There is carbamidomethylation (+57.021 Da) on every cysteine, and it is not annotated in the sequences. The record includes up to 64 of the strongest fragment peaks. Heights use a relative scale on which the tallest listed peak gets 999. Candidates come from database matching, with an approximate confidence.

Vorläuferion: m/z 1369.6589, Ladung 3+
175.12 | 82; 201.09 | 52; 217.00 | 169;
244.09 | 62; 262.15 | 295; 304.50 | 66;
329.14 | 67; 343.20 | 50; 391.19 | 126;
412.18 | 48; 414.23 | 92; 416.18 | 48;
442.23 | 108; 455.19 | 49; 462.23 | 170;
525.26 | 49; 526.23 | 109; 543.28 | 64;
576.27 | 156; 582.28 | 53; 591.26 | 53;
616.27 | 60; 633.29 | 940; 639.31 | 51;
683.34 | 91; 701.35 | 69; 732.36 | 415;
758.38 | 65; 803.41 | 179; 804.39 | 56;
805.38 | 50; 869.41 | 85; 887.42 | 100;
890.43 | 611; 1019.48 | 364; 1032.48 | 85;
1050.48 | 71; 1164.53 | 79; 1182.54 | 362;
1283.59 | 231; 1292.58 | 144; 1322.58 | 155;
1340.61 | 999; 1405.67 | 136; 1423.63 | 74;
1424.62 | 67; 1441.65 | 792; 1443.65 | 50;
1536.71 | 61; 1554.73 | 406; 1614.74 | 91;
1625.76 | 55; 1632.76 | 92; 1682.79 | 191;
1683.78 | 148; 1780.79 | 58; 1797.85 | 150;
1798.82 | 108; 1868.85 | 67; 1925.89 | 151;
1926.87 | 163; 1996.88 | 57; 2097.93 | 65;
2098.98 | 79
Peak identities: nothing assigned
Best candidate: unknown

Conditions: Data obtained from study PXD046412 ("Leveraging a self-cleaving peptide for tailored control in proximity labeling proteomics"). Species sampled: Homo sapiens. Conditions of this sample: material: cells; extract: streptavidin pull-down of biotinylated proteins. Proteolysis was carried out with trypsin. Mass spectrometer used: Q Exactive HF. Fragment m/z values are accurate only to about 0.5.